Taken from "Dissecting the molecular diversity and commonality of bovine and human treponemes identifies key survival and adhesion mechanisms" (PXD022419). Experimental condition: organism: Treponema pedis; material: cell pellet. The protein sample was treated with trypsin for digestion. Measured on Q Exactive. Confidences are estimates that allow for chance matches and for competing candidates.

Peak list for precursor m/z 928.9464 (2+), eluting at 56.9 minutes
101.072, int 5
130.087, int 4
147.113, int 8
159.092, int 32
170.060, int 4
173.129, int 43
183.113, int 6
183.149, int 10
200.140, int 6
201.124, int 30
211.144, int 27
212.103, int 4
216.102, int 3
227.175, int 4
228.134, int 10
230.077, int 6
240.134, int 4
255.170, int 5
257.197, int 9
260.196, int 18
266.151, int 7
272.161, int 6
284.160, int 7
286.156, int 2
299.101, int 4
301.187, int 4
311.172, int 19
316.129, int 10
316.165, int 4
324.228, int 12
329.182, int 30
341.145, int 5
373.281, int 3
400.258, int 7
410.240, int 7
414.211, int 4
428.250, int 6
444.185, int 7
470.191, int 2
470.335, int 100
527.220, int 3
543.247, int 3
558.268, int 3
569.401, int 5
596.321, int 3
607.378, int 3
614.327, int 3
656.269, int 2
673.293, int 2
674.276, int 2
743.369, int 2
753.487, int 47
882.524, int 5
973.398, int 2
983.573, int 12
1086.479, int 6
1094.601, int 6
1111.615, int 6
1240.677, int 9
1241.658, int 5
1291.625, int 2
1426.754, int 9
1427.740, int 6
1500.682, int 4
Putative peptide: INEPFAVINADDYYGR
Confidence: 90%
Could also be: -
Calculated mass: 1855.8741 Da; Precursor mass error: +2.2 ppm; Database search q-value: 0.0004; Source protein: Nucleotidyl transferase domain-containing protein (TPE_0728, S6A852)
Ion assignments:
200.140	a2
228.134	b2
329.182	a3
558.268	y4
656.269	y5-NH3
673.293	y5
973.398	y8
1086.479	y9